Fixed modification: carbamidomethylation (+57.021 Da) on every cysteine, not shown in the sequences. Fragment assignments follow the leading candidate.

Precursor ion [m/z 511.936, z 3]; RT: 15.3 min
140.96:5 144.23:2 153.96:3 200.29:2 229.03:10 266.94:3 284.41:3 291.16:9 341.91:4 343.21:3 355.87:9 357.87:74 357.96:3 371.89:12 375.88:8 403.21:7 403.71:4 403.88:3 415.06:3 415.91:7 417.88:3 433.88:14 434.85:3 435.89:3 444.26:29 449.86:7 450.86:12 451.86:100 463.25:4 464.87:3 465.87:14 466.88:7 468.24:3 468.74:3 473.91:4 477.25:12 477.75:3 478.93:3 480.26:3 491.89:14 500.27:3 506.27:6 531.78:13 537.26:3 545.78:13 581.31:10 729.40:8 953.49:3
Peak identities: 444.26 -> y4, 545.78 -> b10^2+, 477.25 -> b9^2+, 581.31 -> y5, 291.16 -> y5^2+, 729.40 -> b7, 403.21 -> y7^2+, 506.27 -> parent-NH3^3+, 468.74 -> b9-NH3^2+, 953.49 -> b9, 468.24 -> b9-H2O^2+, 537.26 -> b10-NH3^2+
Proposed peptide: KRGSGKDSHHPART
Conf.: toss-up, 60%
Other possibilities: none of these [toss-up, 40%]
Neutral mass: 1532.786 Da

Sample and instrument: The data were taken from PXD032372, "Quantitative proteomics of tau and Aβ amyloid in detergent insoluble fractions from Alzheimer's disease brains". In terms of species, the sample is from Homo sapiens. Proteins were subjected to digestion with Lys-N. Fragment spectra were generated by HCD and measured on Orbitrap Eclipse.